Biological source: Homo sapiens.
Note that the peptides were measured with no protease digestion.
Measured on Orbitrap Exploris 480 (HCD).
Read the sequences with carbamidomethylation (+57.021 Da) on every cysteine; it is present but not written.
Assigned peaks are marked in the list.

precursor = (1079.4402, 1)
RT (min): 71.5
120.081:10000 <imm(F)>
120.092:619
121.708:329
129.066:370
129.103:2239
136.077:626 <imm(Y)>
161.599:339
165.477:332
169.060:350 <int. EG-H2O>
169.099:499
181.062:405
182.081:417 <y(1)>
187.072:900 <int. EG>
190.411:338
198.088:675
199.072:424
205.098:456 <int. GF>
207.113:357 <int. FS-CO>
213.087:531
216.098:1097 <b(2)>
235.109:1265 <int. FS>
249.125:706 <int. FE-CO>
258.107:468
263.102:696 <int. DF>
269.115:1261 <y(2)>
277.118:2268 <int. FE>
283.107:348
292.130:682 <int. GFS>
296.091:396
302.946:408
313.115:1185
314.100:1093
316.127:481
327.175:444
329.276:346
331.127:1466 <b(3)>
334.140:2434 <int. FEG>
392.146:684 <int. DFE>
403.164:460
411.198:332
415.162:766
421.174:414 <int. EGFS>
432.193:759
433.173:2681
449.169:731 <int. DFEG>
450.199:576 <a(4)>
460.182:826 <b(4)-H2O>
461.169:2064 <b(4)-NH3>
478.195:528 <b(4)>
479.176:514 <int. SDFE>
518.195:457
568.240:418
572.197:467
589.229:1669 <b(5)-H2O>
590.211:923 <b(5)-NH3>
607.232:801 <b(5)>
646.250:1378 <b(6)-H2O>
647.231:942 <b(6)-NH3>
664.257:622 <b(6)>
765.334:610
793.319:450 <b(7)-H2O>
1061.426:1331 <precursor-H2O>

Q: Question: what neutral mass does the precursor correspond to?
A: It comes to 1078.433 Da, via (m/z − 1.00728) × 1.

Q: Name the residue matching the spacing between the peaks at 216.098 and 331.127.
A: That is a gap of 115.029, so it matches aspartate (D) (residue mass 115.027).

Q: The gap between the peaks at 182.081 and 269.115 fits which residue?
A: The residue mass of serine (S) is 87.032, which matches the gap of 87.034.

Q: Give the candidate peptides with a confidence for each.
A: QSDFEGFSY (prob. 90%)